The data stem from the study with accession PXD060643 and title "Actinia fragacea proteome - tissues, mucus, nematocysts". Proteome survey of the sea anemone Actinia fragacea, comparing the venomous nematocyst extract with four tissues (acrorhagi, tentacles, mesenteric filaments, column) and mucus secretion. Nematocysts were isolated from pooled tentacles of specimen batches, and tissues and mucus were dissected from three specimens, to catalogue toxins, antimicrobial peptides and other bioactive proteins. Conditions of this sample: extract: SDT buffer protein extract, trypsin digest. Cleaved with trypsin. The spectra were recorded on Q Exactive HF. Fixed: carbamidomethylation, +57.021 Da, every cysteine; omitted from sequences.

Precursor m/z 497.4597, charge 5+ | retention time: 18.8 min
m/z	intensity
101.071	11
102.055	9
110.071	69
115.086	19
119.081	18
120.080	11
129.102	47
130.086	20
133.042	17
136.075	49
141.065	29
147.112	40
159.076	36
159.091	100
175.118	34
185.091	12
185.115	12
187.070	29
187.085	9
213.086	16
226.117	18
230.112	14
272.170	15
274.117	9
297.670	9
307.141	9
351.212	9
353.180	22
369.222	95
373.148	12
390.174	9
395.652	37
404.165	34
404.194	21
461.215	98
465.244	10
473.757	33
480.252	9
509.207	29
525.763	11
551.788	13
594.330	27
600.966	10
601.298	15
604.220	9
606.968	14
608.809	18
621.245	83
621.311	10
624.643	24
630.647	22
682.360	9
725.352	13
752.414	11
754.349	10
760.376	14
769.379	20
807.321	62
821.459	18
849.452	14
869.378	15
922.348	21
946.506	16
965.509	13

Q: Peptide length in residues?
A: Residues: 23.

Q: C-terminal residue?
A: Arginine, written R.

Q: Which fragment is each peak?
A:
- 101.071: Imm-Q
- 110.071: Imm-H
- 175.118: y1
- 185.115: y3++
- 213.086: b2-NH3
- 230.112: b2
- 272.170: y2
- 297.670: y5++
- 351.212: y3-H2O
- 353.180: internal PPSA
- 369.222: y3
- 465.244: y9-NH3++
- 473.757: y9++
- 480.252: y4-NH3
- 551.788: b10++
- 594.330: y5
- 606.968: b17+++
- 608.809: b11++
- 630.647: b18+++
- 682.360: b6
- 760.376: b14-H2O++
- 769.379: b14++
- 849.452: y8
- 946.506: y9
- 965.509: b9

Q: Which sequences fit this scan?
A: TQRPQAPSVHNPSHPPSAPQPPR
Conf.: confident
Alternative assignments: nothing close

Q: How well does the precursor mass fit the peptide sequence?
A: That is an error of +1.7 ppm, since the calculated m/z is 497.4588.

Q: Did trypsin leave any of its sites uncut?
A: Missed sites: 0.

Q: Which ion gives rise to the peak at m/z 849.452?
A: m/z 849.452 is assigned as y8, that is, the last 8 residues (PSAPQPPR), charge 1+.

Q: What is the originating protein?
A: PDZ and LIM domain protein 5-like isoform X1 (LOC116308055, A0A6P8J2Q6, Actinia tenebrosa), residues 360 to 382.